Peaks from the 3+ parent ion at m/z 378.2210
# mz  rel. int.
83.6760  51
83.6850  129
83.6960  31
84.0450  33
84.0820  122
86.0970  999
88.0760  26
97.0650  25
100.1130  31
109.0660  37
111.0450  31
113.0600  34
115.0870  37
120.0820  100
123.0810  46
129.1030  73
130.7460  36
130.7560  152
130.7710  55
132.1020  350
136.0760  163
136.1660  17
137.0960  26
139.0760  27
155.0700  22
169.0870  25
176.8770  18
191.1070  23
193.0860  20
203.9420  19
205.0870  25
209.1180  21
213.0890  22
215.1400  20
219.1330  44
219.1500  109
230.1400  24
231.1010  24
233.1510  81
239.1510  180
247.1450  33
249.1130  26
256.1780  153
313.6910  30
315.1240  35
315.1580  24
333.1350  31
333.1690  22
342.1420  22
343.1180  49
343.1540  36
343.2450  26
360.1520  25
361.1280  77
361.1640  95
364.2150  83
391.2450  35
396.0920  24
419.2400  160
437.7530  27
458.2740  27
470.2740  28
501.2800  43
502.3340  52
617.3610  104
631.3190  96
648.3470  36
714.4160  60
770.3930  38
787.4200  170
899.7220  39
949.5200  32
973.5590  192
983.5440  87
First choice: VRYPDRITL
Est. probability: 0.99
Explained intensity: 53%
Protein match: Serine/threonine-protein phosphatase 4 catalytic subunit (PPP4C, P60510)
Organism: Homo sapiens
Precursor neutral mass: 1131.641 Da
Stretches of unproven order: V1-R2
Ion assignments: imm L/I at 86.0970; y1 at 132.1020; imm Y at 136.0760; int PD at 213.0890; y2-18 at 215.1400; y2 at 233.1510; b2-17 at 239.1510; b2 at 256.1780; a3 at 391.2450; b3 at 419.2400; b8(2+) at 501.2800; y4 at 502.3340; y5 at 617.3610; b5 at 631.3190; y6 at 714.4160; b6-17 at 770.3930; b6 at 787.4200; b8-18 at 983.5440

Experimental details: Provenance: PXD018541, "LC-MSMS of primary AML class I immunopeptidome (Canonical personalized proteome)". organism=Homo sapiens. Conditions of this sample: material: leukemic blasts; clinical group: acute myeloid leukemia; extract: MHC class I peptides. Sample preparation did not include digestion with a protease. Measurements were performed with Q Exactive HF as the instrument.